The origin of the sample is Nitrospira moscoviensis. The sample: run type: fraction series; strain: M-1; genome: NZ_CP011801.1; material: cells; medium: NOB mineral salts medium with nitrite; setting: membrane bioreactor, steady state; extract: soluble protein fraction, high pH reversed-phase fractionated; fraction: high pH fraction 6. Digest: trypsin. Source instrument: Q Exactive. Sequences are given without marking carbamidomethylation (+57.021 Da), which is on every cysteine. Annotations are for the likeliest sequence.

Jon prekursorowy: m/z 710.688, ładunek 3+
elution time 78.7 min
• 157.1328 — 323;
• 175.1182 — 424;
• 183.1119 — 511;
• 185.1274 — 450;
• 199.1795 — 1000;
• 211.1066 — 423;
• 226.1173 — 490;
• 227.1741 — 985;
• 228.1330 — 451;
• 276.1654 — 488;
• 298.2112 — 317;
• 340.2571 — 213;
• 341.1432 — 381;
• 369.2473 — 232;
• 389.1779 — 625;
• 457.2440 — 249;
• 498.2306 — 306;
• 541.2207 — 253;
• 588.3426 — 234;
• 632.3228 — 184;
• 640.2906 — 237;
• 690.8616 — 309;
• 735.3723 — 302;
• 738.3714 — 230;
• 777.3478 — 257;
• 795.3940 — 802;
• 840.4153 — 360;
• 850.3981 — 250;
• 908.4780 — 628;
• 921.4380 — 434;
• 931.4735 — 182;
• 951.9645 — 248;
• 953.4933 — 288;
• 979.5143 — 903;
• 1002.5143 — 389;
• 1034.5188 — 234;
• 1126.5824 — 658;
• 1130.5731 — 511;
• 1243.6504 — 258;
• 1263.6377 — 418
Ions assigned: 175.12 (y1 +R) | 276.17 (y2 +T) | 738.37 (y6) | 795.39 (y7 +G) | 908.48 (y8 +L) | 979.51 (y9 +A) | 1126.58 (y10 +F) | 1263.64 (y11 +H) | 632.32 (y11++) | 951.96 (y17++) | 228.13 (b2 +LN) | 211.11 (b2-NH3) | 341.14 (int. PQD) | 541.22 (int. PQDAE) | 640.29 (int. PQDAEV)
Matches:
* LNPQDAEVHFALGGLYETR [99%]
Modifications: none; Theoretical neutral mass: 2129.0542 Da; Intensity explained: 41%; Source protein: Uncharacterized protein (NITMOv2_4861, A0A0K2GK44); Residues: 227-245; Protein's organism: Nitrospira moscoviensis; Observed mass: 2129.042 Da